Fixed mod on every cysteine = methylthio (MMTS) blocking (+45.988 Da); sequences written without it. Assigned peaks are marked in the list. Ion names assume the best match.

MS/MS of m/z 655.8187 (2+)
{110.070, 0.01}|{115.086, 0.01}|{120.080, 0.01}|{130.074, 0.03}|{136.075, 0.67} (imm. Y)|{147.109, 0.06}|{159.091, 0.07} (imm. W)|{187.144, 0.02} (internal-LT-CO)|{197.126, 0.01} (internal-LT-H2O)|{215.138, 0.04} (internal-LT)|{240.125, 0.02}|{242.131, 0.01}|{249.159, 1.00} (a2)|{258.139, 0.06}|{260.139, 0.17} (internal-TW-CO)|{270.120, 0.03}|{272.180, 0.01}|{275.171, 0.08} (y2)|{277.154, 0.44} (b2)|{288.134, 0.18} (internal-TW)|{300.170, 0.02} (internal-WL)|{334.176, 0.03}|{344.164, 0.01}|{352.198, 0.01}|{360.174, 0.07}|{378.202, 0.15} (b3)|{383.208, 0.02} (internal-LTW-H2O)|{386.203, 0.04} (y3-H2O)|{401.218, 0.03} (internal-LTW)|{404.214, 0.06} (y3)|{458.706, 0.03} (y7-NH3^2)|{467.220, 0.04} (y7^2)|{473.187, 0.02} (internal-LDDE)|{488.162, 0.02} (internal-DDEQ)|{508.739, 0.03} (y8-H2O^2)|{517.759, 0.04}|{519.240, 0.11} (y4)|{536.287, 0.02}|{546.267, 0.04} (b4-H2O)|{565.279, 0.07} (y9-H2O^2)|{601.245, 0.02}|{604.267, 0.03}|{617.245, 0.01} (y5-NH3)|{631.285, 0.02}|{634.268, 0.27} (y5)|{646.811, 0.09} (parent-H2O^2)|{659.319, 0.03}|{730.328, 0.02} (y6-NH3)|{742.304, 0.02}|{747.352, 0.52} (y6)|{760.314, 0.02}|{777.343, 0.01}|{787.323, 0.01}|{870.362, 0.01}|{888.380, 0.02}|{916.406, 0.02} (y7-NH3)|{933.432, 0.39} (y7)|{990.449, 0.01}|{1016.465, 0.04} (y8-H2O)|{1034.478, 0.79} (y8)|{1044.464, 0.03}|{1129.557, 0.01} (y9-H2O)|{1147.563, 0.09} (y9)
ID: YLTWLDDEQK
ID confidence: very high
Formula: C60H87N13O20 | Share of listed intensity explained: 89% | Bond coverage: 8 of 9 | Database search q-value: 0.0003 | Protein match: F-BAR domain-containing protein (HPBE_LOCUS9834, A0A3P7ZEG5) | Residues: 1355-1364 | Protein's organism: Heligmosomoides polygyrus | Precursor neutral mass: 1309.623 Da

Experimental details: The sample was sourced from Heligmosomoides polygyrus bakeri. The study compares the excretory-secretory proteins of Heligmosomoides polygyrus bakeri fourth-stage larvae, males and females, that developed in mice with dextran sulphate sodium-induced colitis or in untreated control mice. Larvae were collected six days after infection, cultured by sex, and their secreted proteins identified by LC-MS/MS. L4 larvae collected 6 days post infection, cultured in vitro by sex; excretory-secretory proteins trypsin digested; LC-MS/MS on LTQ Orbitrap Elite (HCD); Mascot search against NCBInr Nematoda. Sample details: material: excretory-secretory products; time: L4 stage (6 days post infection). enzyme=trypsin. Mass spectrometer used: LTQ Orbitrap Elite.